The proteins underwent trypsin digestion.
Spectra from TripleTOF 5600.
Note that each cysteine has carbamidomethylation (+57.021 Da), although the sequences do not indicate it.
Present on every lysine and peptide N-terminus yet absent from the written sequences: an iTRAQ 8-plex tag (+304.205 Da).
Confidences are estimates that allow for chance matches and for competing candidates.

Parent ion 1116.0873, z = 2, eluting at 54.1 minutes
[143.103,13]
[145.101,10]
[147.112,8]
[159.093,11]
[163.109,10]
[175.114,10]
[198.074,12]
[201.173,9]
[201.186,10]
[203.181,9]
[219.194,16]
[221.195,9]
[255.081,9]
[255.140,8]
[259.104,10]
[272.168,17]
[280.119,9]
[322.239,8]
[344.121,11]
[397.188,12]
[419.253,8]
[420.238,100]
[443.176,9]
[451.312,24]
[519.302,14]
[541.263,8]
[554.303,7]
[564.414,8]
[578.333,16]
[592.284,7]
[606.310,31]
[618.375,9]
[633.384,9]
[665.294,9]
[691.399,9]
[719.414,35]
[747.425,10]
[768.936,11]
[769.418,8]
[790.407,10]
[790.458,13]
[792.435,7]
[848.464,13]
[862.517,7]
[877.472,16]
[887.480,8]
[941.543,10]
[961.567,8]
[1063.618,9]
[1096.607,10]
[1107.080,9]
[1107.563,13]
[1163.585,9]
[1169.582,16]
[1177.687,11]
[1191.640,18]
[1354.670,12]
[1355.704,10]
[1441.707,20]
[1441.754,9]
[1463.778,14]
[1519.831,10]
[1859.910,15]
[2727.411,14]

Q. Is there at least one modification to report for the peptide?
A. Nope.

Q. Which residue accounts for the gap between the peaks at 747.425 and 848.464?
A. The spacing of 101.039 matches threonine (T), whose residue mass is 101.048.

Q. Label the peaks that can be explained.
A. y2+ +PR 272.168; y5+ +YVV 633.384; y6+ +N 747.425; y7+ +T 848.464; y10+ +ETL 1191.640; y12+ +SY 1441.754; b1+ +D 420.238; b2+ +W 606.310; b3+ +L 719.414; b5+ +AS 877.472; b7+ +YE 1169.582; a2+ 578.333; a3+ 691.399; p-H2O++ 1107.080; p-NH3++ 1107.563; W immonium 159.093

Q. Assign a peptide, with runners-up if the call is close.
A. DWLASYETLTNYVVPR (prob. 99%)